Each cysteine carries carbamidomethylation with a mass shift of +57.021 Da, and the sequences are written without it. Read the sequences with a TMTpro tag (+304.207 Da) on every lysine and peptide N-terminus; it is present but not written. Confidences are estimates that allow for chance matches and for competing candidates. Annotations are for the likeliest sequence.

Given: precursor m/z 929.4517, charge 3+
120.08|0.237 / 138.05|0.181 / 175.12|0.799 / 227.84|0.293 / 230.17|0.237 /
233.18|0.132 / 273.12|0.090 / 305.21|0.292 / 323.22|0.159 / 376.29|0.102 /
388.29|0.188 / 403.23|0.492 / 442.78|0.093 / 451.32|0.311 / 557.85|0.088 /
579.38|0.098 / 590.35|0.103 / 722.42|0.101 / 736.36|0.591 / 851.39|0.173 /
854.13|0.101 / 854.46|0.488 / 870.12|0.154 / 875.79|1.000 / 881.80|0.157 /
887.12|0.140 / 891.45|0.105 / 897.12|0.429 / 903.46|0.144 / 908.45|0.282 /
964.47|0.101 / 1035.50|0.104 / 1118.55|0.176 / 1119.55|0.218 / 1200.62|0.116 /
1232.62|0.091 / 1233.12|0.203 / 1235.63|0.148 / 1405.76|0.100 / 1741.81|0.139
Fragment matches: 120.08 -> immonium F | 175.12 -> y1 | 273.12 -> y2-NH3 | 305.21 -> whole tag | 403.23 -> y3 | 442.78 -> b2^2+ | 736.36 -> y6 | 851.39 -> y7 | 964.47 -> y8 | 1035.50 -> y9 | 1118.55 -> y10-CH4SO | 1119.55 -> y10-CH4SO iso1
Hits:
  M(ox)KPAGS(ph)VNDM(ox)ALDAFDLDR	90%
Modified residues: oxidation on M1, phosphorylation on S6 and oxidation on M10
Molecular formula: C103[13C]14H191N26[15N]4O41PS2
Monoisotopic mass: 2785.3313 Da
Intensity explained: 37%
Backbone bonds with an ion: 7 of 18
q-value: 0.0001
Measured neutral mass: 2785.333 Da
Residues the ladder does not order: M1-K2, P3-M10, A14-D16, L17-D18

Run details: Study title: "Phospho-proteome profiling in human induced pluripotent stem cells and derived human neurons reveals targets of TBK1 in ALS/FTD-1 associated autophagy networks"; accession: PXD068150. The sample was taken from Homo sapiens. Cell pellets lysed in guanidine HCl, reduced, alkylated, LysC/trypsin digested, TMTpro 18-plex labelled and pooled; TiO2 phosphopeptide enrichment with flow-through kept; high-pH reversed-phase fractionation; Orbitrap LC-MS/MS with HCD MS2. The sample: method: TMTpro 18-plex, Orbitrap HCD MS2. The proteins had been digested by trypsin. Spectra were acquired by HCD fragmentation.